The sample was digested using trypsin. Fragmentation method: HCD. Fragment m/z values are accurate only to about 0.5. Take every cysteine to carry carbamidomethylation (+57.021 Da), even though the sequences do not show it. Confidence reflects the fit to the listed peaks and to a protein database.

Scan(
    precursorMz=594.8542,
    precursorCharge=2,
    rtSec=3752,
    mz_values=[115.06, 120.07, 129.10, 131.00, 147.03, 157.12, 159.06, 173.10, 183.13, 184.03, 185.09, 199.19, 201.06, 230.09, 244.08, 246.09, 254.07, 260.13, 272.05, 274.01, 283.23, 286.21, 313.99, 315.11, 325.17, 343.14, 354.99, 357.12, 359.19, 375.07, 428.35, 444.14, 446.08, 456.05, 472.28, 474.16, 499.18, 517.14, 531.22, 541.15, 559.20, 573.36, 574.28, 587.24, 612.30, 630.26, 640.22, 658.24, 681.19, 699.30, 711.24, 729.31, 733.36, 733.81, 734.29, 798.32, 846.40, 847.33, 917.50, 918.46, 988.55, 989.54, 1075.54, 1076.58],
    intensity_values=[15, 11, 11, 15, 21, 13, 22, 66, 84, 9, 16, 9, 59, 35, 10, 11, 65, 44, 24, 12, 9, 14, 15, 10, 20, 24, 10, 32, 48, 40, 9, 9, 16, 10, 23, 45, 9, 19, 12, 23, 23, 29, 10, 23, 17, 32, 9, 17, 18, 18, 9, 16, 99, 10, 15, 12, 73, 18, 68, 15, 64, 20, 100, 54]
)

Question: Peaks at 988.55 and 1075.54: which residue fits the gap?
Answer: It works out to 86.99, which fits serine (S) (residue mass 87.03).

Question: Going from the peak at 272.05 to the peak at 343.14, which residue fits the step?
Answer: Observed difference: 71.09. Matching residue: alanine (A). Residue mass: 71.04.

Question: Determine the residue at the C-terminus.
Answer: K (lysine).

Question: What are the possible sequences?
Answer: ISAALCTLVLK
P(correct): 0.99

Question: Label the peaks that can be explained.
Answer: 129.10 [y1-18], 147.03 [y1], 173.10 [a2], 183.13 [b2-18], 201.06 [b2], 244.08 [a3], 254.07 [b3-18], 260.13 [y2], 272.05 [b3], 325.17 [b4-18], 343.14 [b4], 359.19 [y3], 472.28 [y4], 573.36 [y5], 574.28 [y5 M+1], 699.30 [b7-18], 733.36 [y6], 846.40 [y7], 847.33 [y7 M+1], 917.50 [y8], 918.46 [y8 M+1], 988.55 [y9], 989.54 [y9 M+1], 1075.54 [y10], 1076.58 [y10 M+1]